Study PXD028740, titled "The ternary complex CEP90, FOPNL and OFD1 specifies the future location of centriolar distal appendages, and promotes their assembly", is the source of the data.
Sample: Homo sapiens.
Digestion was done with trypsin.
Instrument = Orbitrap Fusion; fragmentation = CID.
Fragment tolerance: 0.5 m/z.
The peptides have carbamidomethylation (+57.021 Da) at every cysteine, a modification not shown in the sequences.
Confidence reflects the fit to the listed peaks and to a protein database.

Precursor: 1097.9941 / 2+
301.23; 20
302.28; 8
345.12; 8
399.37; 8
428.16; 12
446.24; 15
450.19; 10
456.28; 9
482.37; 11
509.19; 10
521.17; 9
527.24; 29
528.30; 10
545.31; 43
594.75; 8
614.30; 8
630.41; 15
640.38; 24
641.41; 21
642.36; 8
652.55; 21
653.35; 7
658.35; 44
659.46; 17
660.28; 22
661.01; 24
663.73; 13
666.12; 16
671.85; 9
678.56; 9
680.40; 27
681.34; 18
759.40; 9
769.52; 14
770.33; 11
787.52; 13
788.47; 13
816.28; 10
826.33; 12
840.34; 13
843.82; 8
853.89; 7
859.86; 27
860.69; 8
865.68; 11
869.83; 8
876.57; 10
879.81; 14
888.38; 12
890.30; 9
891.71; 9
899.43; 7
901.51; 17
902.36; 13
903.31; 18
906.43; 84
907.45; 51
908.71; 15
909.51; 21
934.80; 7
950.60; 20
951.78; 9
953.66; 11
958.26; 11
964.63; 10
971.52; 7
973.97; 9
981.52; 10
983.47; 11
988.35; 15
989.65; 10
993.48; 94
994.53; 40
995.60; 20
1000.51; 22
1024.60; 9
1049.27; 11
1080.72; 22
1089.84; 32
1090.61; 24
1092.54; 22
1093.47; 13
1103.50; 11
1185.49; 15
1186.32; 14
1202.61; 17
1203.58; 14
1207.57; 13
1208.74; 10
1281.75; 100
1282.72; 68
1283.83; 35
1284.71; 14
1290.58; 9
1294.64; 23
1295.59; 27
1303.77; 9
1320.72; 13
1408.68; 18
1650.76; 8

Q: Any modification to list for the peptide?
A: The answer is no.

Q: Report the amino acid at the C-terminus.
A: K, that is, lysine.

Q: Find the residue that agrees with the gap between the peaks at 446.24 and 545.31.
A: The residue matching the gap of 99.07 is valine (V), residue mass 99.07.

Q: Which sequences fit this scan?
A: AGDTTVIENSDVSPETESSEK (confidence 0.99)

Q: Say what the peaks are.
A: 450.19 = y4 | 680.40 = y6 | 906.43 = y8 | 993.48 = y9 | 1092.54 = y10 | 1207.57 = y11 | 1294.64 = y12 | 1408.68 = y13 | 1650.76 = y15 | 345.12 = b4 | 446.24 = b5 | 545.31 = b6 | 658.35 = b7 | 787.52 = b8 | 901.51 = b9 | 1103.50 = b11 | 1202.61 = b12 | 428.16 = b5-18 | 527.24 = b6-18 | 640.38 = b7-18 | 971.52 = b10-17 | 630.41 = a7 | 759.40 = a8 | 769.52 = y14^2+ or b8-18 | 1089.84 = precursor-17^2+ | 528.30 = b6-18 isotope | 659.46 = b7 isotope | 907.45 = y8 isotope | 994.53 = y9 isotope | 1093.47 = y10 isotope | 1203.58 = b12 isotope | 1208.74 = y11 isotope